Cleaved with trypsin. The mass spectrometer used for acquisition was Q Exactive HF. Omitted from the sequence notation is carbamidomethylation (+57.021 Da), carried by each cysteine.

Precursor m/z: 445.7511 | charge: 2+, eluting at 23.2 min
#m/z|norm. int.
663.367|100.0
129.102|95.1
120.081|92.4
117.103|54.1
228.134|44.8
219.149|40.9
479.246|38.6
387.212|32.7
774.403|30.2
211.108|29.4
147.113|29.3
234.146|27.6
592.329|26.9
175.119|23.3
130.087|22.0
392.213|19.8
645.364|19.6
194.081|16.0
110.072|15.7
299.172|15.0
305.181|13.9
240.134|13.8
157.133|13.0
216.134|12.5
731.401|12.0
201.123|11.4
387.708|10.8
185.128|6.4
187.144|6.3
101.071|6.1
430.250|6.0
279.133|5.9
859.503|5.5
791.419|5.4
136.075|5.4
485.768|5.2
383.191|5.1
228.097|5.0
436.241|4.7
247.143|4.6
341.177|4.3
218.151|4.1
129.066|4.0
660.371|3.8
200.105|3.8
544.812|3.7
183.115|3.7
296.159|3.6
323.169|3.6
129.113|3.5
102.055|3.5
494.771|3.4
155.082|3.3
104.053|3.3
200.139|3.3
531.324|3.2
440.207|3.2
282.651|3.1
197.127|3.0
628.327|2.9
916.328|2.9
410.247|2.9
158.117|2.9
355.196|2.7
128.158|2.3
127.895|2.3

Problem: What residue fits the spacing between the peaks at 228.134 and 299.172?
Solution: Observed difference: 71.038. Matching residue: alanine (A). Residue mass: 71.037.

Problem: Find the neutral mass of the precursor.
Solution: It comes to 889.488 Da, via (m/z − 1.00728) × 2.

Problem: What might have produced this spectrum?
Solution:
1. VQALSSASK [99%]

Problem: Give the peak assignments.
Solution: immonium Q = 101.071 | y1-18 = 129.102 | y1-17 = 130.087 | y1 = 147.113 | internal AL-28 = 157.133 | internal AL = 185.128 | internal QA = 200.105 | a2 = 200.139 | internal LS = 201.123 | b2-17 = 211.108 | y2-18 = 216.134 | b2 = 228.134 | y2 = 234.146 | b3 = 299.172 | y3 = 305.181 | y8-18^2+ = 387.212 | y8-17^2+ = 387.708 | y4 = 392.213 | y5 = 479.246 | y6 = 592.329 | y7-18 = 645.364 | y7 = 663.367 | y8-17 = 774.403 | y8 = 791.419
Likely also present: FVVEKAEQQKK (3+), giving b2 = 247.143 | y4 = 531.324 | y5 = 660.371 | y6 = 731.401 | y7 = 859.503